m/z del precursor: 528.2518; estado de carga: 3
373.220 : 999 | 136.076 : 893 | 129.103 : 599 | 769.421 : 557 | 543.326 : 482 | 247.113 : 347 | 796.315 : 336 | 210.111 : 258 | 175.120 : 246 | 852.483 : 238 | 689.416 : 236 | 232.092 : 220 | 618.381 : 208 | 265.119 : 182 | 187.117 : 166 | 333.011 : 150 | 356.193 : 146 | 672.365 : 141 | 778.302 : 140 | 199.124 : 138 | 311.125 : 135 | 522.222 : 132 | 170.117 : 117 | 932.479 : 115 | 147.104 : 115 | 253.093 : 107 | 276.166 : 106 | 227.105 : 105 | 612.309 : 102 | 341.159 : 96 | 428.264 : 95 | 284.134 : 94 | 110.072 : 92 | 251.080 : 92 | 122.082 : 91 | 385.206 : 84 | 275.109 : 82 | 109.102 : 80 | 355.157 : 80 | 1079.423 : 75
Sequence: EYDDKYPEGIPTR (prob. 99%)
Formula: C70H103N17O25 | Calculated mass: 1581.7311 Da | Matched intensity: 54% | Bonds covered: 7 of 12 | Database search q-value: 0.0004 | Neutral mass: 1581.734 Da | Order not shown by the fragments: E1-K5, G9-I10
Fragment annotation:
136.08 → imm Y
175.12 → y1
187.12 → y3++
227.11 → int PE
265.12 → a2
276.17 → y2
356.19 → y3-NH3
373.22 → y3
522.22 → int YDDK
543.33 → y5
672.37 → y6
769.42 → y7
796.32 → b6-H2O
932.48 → y8
1079.42 → b9-H2O

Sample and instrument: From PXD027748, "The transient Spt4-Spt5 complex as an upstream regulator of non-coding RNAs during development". The origin of the sample is Paramecium tetraurelia. Conditions of this sample: material: whole-cell extract; time: beginning of sexual cycle (meiosis); medium: WGP medium, then starved; extract: anti-FLAG immunoprecipitate. The digestion used trypsin. Recorded on Q Exactive.